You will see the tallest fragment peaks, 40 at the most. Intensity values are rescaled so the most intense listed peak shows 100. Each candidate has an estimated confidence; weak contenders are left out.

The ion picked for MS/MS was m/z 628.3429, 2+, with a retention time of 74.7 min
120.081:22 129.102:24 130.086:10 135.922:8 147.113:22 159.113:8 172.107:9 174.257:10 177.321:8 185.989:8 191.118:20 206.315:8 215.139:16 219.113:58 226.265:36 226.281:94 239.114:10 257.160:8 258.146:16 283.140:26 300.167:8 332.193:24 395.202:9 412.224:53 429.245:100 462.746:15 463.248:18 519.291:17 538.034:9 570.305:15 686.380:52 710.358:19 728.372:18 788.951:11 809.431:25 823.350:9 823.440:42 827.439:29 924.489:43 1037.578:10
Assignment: AFLTHGTVPGQK [0.99]
Mods: none
Calculated monoisotopic mass: 1254.6721 Da
Backbone bonds with an ion: 8 of 11
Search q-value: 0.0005
Protein match: TROVE domain-containing protein (CHLRE_17g726850v5, A0A2K3CQP7)
Location: 370-381
Neutral mass: 1254.671 Da
Explained peaks: imm. F at 120.081 | y_1-H2O at 129.102 | y_1-NH3 at 130.086 | y_1 at 147.113 | a_2 at 191.118 | internal LT at 215.139 | b_2 at 219.113 | internal TH at 239.114 | y_2-H2O at 257.160 | y_2-NH3 at 258.146 | internal PGQ at 283.140 | b_3 at 332.193 | internal HGTV at 395.202 | y_8++ at 412.224 | y_4 at 429.245 | b_9++ at 462.746 | b_9++ isotope at 463.248 | y_10++ at 519.291 | b_5 at 570.305 | y_7 at 686.380 | b_7-H2O at 710.358 | b_7 at 728.372 | b_8-H2O at 809.431 | y_8 at 823.440 | b_8 at 827.439 | b_9 at 924.489 | y_10 at 1037.578

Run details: The study's record names Synechocystis sp. PCC 6803 and Chlamydomonas reinhardtii. Recorded for this sample: extract: co-immunoprecipitation eluate, in-gel trypsin digest. Protein cleavage by trypsin. MS/MS fragmentation: HCD.